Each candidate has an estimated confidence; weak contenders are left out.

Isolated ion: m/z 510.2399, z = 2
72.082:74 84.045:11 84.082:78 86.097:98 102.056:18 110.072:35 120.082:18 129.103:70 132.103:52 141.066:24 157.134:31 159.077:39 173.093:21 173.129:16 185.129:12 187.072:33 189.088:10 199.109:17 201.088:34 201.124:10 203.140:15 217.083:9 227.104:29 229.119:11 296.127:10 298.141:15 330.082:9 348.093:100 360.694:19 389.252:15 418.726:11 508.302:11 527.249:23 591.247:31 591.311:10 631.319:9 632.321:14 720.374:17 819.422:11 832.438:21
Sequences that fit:
1. KEDAM[Oxidation]PEAL	90%
Monoisotopic mass: 1018.4641 Da
Explained intensity: 32%
Bond coverage: 3 of 8
Protein: FERM, ARHGEF and pleckstrin domain-containing protein 1 (FARP1, Q9Y4F1)
Position in protein: 572-580
Species: Homo sapiens
Peak annotations: 86.097: Imm-L/I, 84.082: Imm-K-NH3, 132.103: y1, 591.247: b5, 527.249: b5-CH4SO, 102.056: Imm-E, 203.140: y2, 185.129: y2-H2O, 84.045: Imm-E-H2O, 296.127: b5++

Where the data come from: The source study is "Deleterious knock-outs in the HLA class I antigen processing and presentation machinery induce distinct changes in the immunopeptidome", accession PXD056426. Origin (species): Homo sapiens. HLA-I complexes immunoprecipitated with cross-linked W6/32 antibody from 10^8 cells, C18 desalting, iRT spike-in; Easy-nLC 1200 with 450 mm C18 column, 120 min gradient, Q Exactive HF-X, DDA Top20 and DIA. Experimental condition: strain: HAP1; material: cultured cells; extract: HLA class I immunopeptides (W6/32 immunoprecipitation). Prep note: protease digestion skipped. The fragmentation method was HCD.